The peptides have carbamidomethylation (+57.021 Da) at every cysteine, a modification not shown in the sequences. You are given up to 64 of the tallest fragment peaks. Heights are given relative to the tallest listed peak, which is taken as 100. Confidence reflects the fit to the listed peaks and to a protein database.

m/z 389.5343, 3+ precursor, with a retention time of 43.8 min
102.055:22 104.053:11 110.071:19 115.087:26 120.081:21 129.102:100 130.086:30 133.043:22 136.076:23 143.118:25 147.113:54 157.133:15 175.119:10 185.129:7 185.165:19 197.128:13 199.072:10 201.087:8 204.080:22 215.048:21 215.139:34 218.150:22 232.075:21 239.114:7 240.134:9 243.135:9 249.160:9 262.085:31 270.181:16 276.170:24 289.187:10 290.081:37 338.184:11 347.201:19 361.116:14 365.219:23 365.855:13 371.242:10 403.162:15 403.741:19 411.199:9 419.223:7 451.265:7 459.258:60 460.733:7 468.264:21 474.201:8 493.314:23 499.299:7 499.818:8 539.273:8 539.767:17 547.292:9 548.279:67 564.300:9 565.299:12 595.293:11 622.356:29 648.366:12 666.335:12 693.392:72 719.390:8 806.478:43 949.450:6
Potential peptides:
- ACELAEKFAK (high)
Mods: only the fixed ones | Elemental formula: C51H83N13O16S | Calculated monoisotopic mass: 1165.5801 Da | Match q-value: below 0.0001 | Observed mass: 1165.581 Da | Order not fixed by the main ion series: none
Explained peaks:
ion	m/z
immonium E	102.055
immonium F	120.081
y1-H2O	129.102
y1-NH3	130.086
immonium C(cam)	133.043
y1	147.113
int LA-CO	157.133
int LA	185.129
int AE	201.087
a2	204.080
int EL-CO	215.139
y2	218.150
b2	232.075
int EL	243.135
int CE-CO	262.085
int KF	276.170
int CE	290.081
y6(2+)	347.201
b3	361.116
y3	365.219
y9(3+)	365.855
int CEL	403.162
y7(2+)	403.741
y8-H2O(2+)	459.258
y8(2+)	468.264
b4	474.201
y4	493.314
y9-H2O(2+)	539.273
y9-NH3(2+)	539.767
y9(2+)	548.279
y5	622.356
y6	693.392
y7	806.478
b8	949.450

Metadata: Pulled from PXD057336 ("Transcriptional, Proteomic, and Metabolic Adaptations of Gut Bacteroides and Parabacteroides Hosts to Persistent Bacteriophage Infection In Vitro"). Digestion was done with trypsin. Precursors were fragmented using HCD; instrument: Orbitrap Exploris 480.